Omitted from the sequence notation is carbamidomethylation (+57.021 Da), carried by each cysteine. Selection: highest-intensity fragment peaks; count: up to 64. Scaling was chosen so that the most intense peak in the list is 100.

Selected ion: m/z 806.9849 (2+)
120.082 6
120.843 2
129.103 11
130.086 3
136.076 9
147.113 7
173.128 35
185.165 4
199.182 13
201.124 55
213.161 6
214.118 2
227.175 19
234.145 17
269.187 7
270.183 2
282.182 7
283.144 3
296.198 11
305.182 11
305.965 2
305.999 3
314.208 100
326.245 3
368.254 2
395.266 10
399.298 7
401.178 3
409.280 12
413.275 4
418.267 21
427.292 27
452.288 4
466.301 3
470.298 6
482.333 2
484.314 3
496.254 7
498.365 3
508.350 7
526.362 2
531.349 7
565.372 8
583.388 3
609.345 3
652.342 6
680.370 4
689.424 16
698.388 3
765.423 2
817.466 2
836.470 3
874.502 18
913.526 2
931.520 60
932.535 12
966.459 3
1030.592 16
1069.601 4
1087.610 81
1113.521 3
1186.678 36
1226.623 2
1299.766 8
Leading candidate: SILLVGVGGQGTILASK
How sure: 99%
PTMs: none
Calculated mass: 1611.9560 Da
Share of listed intensity explained: 83%
Cleavages seen: 13 of 16
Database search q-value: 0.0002
Taxon: Clostridioides difficile
Residues the ladder does not order: S1-I2, G9-Q10, G11-T12
Peak labels: y1-H2O 129.10; y1-NH3 130.09; y1 147.11; a2 173.13; int. LV-CO 185.17; int. IL-CO 199.18; b2 201.12; int. LV 213.16; int. GVG 214.12; int. IL 227.18; y2 234.15; int. LVG 270.18; b3-H2O 296.20; y3 305.18; b3 314.21; int. LLV 326.25; a4 399.30; b4-H2O 409.28; y4 418.27; b4 427.29; a5 498.37; b5-H2O 508.35; b5 526.36; y5 531.35; b6-H2O 565.37; b6 583.39; y7 689.42; y9 874.50; y10 931.52; y11 1030.59; y12-H2O 1069.60; y12 1087.61; y13 1186.68; y14 1299.77

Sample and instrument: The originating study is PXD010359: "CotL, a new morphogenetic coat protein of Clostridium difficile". Sample species: Clostridioides difficile 630. Sample details: strain: 630; material: spores; extract: total spore proteins, urea 8 M. The proteins had been digested by trypsin. Fragmentation was carried out by HCD, with Q Exactive HF as the instrument.